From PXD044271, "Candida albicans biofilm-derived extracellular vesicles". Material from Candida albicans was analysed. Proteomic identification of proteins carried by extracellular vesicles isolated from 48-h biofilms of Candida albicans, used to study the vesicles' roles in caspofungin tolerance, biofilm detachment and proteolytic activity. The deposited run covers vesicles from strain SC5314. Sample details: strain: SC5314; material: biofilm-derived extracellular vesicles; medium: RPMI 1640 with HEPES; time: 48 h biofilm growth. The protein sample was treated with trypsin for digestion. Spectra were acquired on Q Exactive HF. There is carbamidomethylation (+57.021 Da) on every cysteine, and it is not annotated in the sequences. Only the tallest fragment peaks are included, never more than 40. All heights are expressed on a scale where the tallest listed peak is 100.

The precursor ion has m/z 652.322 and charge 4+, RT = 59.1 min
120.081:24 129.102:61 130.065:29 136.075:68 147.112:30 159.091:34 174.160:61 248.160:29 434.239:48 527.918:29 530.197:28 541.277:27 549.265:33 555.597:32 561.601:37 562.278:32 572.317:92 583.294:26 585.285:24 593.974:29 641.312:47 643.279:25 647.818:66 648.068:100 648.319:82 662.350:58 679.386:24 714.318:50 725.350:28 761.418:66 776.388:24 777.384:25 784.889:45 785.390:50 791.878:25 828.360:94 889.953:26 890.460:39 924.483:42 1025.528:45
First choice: GGYHDIANPLKDYHTYVIDWTK 99%
Molecular formula: C121H172N30O35 | Calculated monoisotopic mass: 2605.2601 Da | Share of listed intensity explained: 71% | Bonds covered: 14 of 21 | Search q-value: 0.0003 | Protein match: Crh-like protein CRH11 (CRH11, Q5AFA2) | Organism: Candida albicans | Observed mass: 2605.259 Da | Order not shown by the fragments: G1-D5, P9-L10, K11-D12, Y13-H14
Interpreted peaks: 648.068 -> prec-NH3++++, 828.360 -> b8+, 648.319 -> prec-NH3++++ isotope, 136.075 -> Imm-Y, 761.418 -> y6+, 647.818 -> prec-H2O++++, 129.102 -> y1-H2O+, 662.350 -> y5+, 714.318 -> b7+, 785.390 -> y12++ isotope, 434.239 -> y3+, 641.312 -> b12++, 784.889 -> y12++, 1025.528 -> y8+, 924.483 -> y7+, 890.460 -> y14++ isotope, 561.601 -> b15+++, 159.091 -> Imm-W, 549.265 -> y4+, 147.112 -> y1+, 527.918 -> b14+++, 248.160 -> y2+, 530.197 -> b5+, 889.953 -> y14++, 643.279 -> b6+